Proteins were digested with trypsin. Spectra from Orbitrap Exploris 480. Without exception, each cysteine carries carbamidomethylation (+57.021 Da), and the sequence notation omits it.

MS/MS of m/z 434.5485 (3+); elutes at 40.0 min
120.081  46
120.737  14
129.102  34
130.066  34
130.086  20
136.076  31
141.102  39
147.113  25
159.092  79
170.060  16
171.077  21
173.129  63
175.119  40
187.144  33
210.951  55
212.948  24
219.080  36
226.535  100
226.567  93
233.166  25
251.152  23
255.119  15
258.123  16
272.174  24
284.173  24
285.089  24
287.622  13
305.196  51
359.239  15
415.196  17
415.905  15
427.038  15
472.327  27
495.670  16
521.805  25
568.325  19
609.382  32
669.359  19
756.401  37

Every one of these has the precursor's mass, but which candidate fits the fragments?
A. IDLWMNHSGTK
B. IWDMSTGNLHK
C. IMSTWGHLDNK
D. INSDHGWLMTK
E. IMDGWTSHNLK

Option B.

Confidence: firm, 99%
Ion assignments:
147.113	y1
284.173	y2
568.325	y5
669.359	y6
756.401	y7
415.196	b3
129.102	y1-H2O
130.086	y1-NH3
272.174	a2
159.092	immonium W